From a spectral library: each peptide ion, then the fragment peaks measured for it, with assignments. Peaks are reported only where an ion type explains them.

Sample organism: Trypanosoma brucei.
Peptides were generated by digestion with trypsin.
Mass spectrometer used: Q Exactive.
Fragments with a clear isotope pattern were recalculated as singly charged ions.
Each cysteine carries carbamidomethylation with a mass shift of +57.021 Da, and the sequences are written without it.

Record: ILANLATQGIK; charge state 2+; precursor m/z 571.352
101.071	159	Q immonium
129.102	910	y1-H2O+
130.086	179	y1-NH3+
147.113	239	y1+
199.181	840	a2+
227.175	417	b2+
260.197	88	y2+
299.172	197	int LAN
317.219	100	y3+
445.275	60	y4+
546.321	244	y5+
617.364	442	y6+
730.452	143	y7+
844.492	302	y8+
915.528	999	y9+
1028.607	83	y10+
Posterior probability: 0.99

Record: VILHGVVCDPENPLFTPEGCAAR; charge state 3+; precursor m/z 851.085
110.072	67	H immonium
120.081	182	F immonium
133.043	29	C(cam) immonium
175.119	71	y1+
183.150	179	int PL-CO
185.165	66	a2+
199.108	66	int TP
211.144	127	int PL
213.160	47	b2+
221.128	26	int FT-CO
227.103	127	int PE
249.123	52	int FT
276.065	35	int CD
325.187	30	int NPL
341.146	346	int PEN
358.213	42	int PLF
431.200	39	y8++
435.311	29	a4+
456.171	26	int DPEN
459.261	33	int PLFT
463.302	44	b4+
520.328	53	b5+
534.246	166	y5+
619.393	133	b6+
663.290	36	y6+
718.462	138	b7+
760.341	999	y7+
861.386	504	y8+
878.495	82	b8+
990.451	35	y9-H2O+
993.518	557	b9+
1008.456	680	y9+
1090.572	31	b10+
1121.538	129	y10+
1218.598	660	y11+
1333.657	494	b12+
1430.714	105	b13+
Posterior probability: 0.99